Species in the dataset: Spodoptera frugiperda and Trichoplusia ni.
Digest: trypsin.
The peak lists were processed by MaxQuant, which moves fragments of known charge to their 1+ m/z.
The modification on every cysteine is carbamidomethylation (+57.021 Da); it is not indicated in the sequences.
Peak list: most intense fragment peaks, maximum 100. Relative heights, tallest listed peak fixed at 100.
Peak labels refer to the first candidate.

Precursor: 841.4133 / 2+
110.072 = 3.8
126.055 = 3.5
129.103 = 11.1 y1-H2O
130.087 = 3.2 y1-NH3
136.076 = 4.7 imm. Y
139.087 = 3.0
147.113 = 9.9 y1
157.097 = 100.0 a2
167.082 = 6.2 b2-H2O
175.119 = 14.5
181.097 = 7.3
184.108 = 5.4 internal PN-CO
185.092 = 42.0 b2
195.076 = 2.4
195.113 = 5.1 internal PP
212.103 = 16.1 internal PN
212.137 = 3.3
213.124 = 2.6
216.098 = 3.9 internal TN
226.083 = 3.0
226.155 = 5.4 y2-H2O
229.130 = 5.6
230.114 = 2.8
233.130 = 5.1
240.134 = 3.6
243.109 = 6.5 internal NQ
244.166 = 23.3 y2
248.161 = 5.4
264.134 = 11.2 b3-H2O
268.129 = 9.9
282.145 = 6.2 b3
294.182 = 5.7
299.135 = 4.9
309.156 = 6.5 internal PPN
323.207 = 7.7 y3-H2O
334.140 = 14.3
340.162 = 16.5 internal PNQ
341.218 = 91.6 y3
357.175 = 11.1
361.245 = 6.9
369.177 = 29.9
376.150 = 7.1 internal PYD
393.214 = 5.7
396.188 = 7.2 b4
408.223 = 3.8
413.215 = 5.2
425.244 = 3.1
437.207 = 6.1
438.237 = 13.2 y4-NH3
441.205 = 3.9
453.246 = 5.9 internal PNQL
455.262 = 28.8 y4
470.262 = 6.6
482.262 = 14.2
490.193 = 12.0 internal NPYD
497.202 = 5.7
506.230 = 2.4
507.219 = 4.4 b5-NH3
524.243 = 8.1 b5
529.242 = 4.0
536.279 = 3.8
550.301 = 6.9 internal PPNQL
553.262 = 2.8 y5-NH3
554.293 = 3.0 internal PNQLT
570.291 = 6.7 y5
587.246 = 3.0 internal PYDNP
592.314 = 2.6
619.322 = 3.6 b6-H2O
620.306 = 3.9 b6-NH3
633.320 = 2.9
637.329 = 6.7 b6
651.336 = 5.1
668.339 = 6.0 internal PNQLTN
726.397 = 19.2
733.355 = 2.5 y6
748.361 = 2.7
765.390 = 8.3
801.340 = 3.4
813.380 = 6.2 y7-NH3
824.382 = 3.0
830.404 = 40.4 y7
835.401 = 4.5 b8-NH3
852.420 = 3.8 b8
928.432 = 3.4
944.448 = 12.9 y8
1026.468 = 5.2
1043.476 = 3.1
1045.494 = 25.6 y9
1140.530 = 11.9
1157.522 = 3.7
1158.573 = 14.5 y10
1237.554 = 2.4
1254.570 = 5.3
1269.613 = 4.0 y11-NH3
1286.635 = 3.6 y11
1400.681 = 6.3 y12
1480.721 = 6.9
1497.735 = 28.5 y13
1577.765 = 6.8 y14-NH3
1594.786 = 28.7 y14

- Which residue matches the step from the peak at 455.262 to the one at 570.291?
  A difference of 115.029 is observed; it matches aspartate (D), residue mass 115.027.

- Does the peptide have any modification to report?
  No, none to report.

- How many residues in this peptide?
  15 residues long.

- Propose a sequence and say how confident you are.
  1. SPPNQLTNPYDNPPK (secure)

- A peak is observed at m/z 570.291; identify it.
  It is y5 at m/z 570.291: the last 5 residues (DNPPK), charge 1+.

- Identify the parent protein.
  Intermembrane lipid transfer protein VPS13B isoform X1 (LOC118268317, A0A9R0F2I5, Spodoptera frugiperda), residues 505 to 519 (shared; other genes: 1).